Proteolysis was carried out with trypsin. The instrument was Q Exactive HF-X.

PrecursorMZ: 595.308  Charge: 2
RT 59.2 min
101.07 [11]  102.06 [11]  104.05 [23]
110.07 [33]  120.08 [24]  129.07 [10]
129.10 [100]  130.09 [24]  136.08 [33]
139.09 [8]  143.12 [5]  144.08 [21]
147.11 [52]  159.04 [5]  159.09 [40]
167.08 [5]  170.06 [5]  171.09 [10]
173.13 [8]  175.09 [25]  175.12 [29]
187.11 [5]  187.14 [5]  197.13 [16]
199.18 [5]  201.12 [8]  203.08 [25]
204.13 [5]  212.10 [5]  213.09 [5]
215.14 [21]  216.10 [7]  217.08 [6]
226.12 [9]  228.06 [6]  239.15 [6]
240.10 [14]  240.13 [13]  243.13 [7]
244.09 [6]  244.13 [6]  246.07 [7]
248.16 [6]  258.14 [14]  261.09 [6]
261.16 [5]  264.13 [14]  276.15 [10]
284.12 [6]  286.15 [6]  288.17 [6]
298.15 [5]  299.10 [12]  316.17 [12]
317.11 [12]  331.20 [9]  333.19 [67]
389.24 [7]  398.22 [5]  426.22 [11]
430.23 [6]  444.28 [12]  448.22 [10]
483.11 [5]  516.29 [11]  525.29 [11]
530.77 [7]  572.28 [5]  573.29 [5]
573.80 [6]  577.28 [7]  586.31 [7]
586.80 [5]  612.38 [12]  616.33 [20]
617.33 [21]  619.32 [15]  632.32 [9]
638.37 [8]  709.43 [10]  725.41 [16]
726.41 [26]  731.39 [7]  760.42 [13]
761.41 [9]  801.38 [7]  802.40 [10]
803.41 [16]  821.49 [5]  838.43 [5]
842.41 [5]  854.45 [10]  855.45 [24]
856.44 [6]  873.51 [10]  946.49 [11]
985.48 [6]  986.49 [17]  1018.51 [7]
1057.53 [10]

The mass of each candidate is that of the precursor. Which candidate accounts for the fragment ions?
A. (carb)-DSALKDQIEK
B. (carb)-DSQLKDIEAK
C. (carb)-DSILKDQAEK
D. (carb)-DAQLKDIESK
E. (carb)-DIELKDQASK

A, i.e. (carb)-DSALKDQIEK.

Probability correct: 0.85
Peak identities:
101.07,Imm-Q
102.06,Imm-E
129.10,y1-H2O
130.09,y1-NH3
147.11,y1
159.04,b1
228.06,b2-H2O
246.07,b2
258.14,y2-H2O
276.15,y2
299.10,b3-H2O
317.11,b3
389.24,y3
516.29,y9(2+)
586.31,precursor-H2O(2+)
586.80,precursor-NH3(2+)
632.32,y5
760.42,y6
801.38,b7
873.51,y7